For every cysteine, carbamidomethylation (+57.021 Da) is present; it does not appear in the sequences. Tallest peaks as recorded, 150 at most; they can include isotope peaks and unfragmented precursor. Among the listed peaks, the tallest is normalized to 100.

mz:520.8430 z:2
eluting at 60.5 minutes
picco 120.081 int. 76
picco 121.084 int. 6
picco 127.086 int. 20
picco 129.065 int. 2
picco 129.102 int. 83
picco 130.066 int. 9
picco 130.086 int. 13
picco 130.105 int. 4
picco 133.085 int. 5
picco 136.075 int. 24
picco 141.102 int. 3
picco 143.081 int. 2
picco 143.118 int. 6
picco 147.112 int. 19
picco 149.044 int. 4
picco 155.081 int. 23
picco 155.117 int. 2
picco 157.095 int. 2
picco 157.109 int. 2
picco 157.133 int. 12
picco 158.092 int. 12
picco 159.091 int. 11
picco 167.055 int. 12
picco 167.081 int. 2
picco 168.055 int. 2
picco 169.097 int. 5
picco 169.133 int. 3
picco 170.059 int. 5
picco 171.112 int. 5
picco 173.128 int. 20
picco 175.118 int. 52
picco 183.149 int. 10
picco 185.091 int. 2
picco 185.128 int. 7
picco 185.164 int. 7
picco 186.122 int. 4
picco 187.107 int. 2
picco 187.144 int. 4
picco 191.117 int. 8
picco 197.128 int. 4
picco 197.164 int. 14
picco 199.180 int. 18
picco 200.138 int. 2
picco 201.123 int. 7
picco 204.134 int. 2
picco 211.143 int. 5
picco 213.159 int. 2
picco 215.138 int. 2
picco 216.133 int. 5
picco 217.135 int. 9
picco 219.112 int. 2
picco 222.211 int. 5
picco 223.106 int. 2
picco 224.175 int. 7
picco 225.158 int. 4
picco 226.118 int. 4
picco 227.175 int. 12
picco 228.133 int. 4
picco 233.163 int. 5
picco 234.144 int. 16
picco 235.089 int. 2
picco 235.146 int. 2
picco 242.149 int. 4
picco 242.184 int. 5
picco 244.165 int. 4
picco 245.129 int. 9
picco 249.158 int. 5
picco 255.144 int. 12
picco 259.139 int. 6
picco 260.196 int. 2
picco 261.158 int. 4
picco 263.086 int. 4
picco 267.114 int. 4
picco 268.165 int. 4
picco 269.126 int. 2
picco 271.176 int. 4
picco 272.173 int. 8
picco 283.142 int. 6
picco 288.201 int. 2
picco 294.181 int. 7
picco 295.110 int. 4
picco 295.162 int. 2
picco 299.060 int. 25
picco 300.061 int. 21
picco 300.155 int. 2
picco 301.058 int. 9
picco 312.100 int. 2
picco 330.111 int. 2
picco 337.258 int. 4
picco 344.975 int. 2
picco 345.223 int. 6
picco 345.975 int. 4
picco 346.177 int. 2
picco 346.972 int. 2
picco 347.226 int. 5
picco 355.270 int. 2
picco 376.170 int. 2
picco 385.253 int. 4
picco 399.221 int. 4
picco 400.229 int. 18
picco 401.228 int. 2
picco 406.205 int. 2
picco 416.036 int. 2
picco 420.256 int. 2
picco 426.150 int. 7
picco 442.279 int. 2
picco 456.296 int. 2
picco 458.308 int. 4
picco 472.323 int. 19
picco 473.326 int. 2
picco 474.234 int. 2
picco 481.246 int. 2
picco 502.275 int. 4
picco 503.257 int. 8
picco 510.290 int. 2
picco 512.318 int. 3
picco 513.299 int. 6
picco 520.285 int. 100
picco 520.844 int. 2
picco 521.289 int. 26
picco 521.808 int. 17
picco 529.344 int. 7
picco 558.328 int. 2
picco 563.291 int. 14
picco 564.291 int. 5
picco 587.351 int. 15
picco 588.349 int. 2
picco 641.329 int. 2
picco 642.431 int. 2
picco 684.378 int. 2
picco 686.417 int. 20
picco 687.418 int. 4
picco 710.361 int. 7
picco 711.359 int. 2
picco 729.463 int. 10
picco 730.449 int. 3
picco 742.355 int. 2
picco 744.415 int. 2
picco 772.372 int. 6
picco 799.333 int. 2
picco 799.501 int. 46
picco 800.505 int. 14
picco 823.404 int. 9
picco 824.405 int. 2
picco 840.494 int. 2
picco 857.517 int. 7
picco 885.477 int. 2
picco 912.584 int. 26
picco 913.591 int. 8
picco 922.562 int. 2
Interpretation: KLLVDAILR (99%)
Mods: none | Chemical formula: C48H89N13O12 | Calculated monoisotopic mass: 1039.6754 Da | Explained intensity: 21% | Taxon: Mus musculus
Labelled peaks: 157.109: y1-H2O+; 158.092: y1-NH3+; 175.118: y1+; 224.175: b2-H2O+; 225.158: b2-NH3+; 242.184: b2+; 271.176: y2-NH3+; 288.201: y2+; 294.181: y5++; 300.155: internal-DAI; 337.258: b3-H2O+; 355.270: b3+; 399.221: internal-LVDA; 472.323: y4+; 473.326: y4+ isotope; 520.844: precursor++; 587.351: y5+; 588.349: y5+ isotope; 686.417: y6+; 687.418: y6+ isotope; 799.501: y7+; 800.505: y7+ isotope; 912.584: y8+; 913.591: y8+ isotope
Further peaks fit a co-eluting peptide: ALQSLALGLR, charge 2, m/z 521.32; its peaks: 185.128: b2+; 345.223: y3+; 458.308: y4+; 513.299: b5+; 529.344: y5+; 642.431: y6+; 729.463: y7+; 857.517: y8+

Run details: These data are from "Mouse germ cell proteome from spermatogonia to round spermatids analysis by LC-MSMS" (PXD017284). The biological source of the sample is Mus musculus. Conditions of this sample: material: male germ cells; fraction: fraction 5. Protease used: trypsin. MS/MS on Q Exactive HF, fragmentation by HCD.